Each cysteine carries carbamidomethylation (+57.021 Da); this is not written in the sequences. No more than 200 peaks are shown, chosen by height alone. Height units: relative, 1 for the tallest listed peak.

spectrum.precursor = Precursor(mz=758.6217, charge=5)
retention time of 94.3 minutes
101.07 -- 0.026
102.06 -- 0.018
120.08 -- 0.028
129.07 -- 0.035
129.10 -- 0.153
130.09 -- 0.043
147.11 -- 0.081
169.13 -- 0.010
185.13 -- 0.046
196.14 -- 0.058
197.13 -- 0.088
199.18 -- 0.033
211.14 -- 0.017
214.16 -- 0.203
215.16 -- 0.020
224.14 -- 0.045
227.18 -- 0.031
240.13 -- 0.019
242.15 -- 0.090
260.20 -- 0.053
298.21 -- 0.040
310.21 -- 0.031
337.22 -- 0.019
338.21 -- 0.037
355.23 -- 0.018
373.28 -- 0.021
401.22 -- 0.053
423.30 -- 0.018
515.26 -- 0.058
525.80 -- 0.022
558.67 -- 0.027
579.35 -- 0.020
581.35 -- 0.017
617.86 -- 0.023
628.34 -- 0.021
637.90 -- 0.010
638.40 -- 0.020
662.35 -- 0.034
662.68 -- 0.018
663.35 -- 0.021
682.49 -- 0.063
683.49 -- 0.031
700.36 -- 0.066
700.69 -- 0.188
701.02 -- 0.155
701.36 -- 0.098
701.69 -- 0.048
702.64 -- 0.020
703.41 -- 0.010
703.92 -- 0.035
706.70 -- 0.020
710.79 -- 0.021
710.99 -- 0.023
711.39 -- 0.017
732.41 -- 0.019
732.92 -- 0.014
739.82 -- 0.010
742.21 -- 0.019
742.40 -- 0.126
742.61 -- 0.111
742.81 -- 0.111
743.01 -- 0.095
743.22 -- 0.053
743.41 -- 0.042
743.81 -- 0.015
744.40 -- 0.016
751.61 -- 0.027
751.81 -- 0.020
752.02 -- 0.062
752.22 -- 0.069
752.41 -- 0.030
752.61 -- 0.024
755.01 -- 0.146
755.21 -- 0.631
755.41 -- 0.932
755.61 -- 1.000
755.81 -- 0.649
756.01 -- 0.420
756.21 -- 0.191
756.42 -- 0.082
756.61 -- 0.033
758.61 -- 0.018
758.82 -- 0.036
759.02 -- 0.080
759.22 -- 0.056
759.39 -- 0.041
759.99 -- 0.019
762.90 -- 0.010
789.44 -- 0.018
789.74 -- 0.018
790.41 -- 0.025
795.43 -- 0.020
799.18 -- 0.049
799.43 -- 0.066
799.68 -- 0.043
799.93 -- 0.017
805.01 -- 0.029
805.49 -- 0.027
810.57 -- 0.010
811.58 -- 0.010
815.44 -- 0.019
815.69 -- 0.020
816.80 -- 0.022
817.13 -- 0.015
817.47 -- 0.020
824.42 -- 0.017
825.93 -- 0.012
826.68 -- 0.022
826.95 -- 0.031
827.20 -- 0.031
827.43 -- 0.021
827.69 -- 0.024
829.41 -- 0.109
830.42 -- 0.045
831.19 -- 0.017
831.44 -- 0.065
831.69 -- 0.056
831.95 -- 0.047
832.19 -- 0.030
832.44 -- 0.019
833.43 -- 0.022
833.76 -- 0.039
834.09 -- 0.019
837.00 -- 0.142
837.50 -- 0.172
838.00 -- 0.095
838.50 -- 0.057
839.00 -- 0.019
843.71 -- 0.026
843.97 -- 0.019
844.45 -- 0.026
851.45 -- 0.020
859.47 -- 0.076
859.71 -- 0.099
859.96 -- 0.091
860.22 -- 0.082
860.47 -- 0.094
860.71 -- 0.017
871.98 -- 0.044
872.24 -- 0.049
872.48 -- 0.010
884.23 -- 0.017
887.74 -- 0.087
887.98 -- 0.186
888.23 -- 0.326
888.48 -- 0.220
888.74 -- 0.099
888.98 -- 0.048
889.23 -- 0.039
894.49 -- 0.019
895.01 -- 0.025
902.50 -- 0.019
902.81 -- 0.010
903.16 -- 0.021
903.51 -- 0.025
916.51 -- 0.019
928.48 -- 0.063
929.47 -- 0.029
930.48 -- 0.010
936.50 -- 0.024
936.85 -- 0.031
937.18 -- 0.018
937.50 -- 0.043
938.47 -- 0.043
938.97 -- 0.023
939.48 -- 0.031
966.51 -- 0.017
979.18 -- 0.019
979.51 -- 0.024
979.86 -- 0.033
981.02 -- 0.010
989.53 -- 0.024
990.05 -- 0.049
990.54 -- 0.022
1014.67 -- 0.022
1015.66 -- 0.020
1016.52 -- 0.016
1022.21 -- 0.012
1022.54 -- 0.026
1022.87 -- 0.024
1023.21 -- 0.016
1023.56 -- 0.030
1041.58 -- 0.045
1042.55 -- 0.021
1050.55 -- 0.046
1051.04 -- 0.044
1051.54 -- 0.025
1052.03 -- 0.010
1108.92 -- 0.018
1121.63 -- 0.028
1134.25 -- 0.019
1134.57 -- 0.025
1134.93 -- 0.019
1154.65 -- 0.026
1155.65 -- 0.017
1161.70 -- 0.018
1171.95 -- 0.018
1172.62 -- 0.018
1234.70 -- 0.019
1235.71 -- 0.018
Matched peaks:
| m/z | ion |
|---|---|
| 101.07 | a1 |
| 102.06 | immonium E |
| 120.08 | immonium F |
| 129.10 | y1-H2O |
| 130.09 | y1-NH3 |
| 147.11 | y1 |
| 214.16 | a2 |
| 215.16 | a2+i |
| 224.14 | b2-H2O |
| 242.15 | b2 |
| 260.20 | y2 |
| 337.22 | b3-H2O |
| 338.21 | b3-NH3 |
| 355.23 | b3 |
| 373.28 | y3 |
| 579.35 | b5-H2O |
| 581.35 | y10²⁺ |
| 637.90 | y11²⁺ |
| 682.49 | y6 |
| 683.49 | y6+i |
| 755.01 | parent-H2O⁵⁺ |
| 755.21 | parent-NH3⁵⁺ |
| 755.41 | parent-NH3⁵⁺+i |
| 755.61 | parent-NH3⁵⁺+2i |
| 755.81 | parent-NH3⁵⁺+3i |
| 810.57 | y7 |
| 811.58 | y7+i |
| 837.00 | y15²⁺ |
| 837.50 | y15²⁺+i |
| 838.00 | y15²⁺+2i |
| 838.50 | y15²⁺+3i |
| 902.50 | y23³⁺ |
| 966.51 | b8-NH3 |
| 1014.67 | y9 |
| 1022.21 | y26³⁺ |
| 1022.54 | y26³⁺+i |
| 1022.87 | y26³⁺+2i |
| 1023.21 | y26³⁺+3i |
Proposed sequence: QIILEKEETEELKRFDDPGLMLM[+15.9949]GFKPLVLLK [toss-up] / QIILEKEETEELKRFDDPGLM[+15.9949]LMGFKPLVLLK [long shot]
Too few site-determining ions to place the modification firmly.
Source protein: X-ray repair cross-complementing protein 6 (XRCC6, P12956)
Species: Homo sapiens

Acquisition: The sample material stems from Homo sapiens. Recorded for this sample: extract: whole proteome; method: triplex SILAC (light/medium/heavy), basic reversed-phase fractionation, Q Exactive; silac mix: light DMSO, medium lenalidomide 1 uM, heavy lenalidomide 10 uM; fraction: 08. Digest: trypsin. The peptide ions were fragmented by HCD.